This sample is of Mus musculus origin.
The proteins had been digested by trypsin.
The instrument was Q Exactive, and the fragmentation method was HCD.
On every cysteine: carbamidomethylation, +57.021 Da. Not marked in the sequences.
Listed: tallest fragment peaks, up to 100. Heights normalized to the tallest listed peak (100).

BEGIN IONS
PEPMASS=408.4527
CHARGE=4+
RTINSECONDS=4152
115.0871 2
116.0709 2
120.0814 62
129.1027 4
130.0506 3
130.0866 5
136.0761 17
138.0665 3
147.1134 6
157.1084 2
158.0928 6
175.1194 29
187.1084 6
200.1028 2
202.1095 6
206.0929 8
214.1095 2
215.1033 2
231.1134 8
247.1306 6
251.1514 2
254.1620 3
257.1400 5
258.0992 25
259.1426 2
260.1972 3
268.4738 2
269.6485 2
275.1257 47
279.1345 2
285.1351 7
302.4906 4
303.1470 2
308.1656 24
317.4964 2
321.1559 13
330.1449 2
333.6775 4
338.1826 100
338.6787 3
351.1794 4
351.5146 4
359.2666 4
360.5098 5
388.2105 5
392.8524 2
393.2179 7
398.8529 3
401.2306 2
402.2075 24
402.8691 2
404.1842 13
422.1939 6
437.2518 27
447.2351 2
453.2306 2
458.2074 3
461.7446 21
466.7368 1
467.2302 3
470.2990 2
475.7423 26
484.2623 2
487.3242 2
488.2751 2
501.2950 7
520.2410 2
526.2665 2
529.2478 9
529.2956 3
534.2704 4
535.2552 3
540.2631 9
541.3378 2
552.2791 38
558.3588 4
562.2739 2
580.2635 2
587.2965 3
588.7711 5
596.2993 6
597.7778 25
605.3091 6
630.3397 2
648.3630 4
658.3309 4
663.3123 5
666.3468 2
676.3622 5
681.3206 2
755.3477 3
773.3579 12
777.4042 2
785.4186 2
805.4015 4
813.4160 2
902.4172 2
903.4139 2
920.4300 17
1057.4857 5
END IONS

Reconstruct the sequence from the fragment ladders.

The precursor at m/z 408.4527, charge 4+, has a neutral mass of 1629.782 Da.

y-ion series, C-terminus onward, starting at 19.018 (water plus a proton):
y1 175.1194: +156.1016 = R
y2 338.1826: +163.0632 = Y
y3 437.2518: +99.0692 = V
y4 552.2791: +115.0273 = D
y5 681.3206: +129.0415 = E
Spacing between the final y ion and MH+: 949.47 = an unassigned stretch

b ladder, read from the N-terminal end, beginning with a proton (1.007):
b2 275.1257: +274.1184 = tentatively H + H
b3 422.1939: +147.0682 = F

From b 422.1939, y 681.3206 and the neutral mass: 528.28 = an unassigned stretch

Reading, N- to C-terminus: (274.1184 Da)F(528.28 Da)EDVYR (unresolved stretches are given as masses).

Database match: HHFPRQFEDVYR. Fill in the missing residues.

The gap of 274.1184 is HH, calculated 274.118.
The gap of 528.28 is PRQF, calculated 528.281.
The whole peptide comes to 1629.780 Da, against 1629.782 measured.

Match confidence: confident
Fragment assignments:
* 120.0814 = immonium F
* 136.0761 = immonium Y
* 138.0665 = b_2++
* 157.1084 = y_1-H2O
* 158.0928 = y_1-NH3
* 175.1194 = y_1
* 187.1084 = internal-DV-CO
* 215.1033 = internal-DV
* 247.1306 = a_2
* 254.1620 = internal-PR
* 257.1400 = internal-HF-CO
* 268.4738 = b_6+++
* 275.1257 = b_2
* 285.1351 = internal-HF
* 317.4964 = b_7+++
* 321.1559 = y_2-NH3
* 338.1826 = y_2
* 360.5098 = b_8+++
* 398.8529 = b_9+++
* 401.2306 = internal-FPR
* 402.2075 = b_6++
* 404.1842 = b_3-H2O
* 422.1939 = b_3
* 437.2518 = y_3
* 466.7368 = b_7-H2O++
* 467.2302 = b_7-NH3++
* 475.7423 = b_7++
* 534.2704 = y_4-H2O
* 535.2552 = y_4-NH3
* 540.2631 = b_8++
* 552.2791 = y_4
* 588.7711 = b_9-H2O++
* 596.2993 = y_9-H2O++
* 597.7778 = b_9++
* 605.3091 = y_9++
* 658.3309 = internal-PRQFE
* 663.3123 = y_5-H2O
* 681.3206 = y_5
* 773.3579 = internal-PRQFED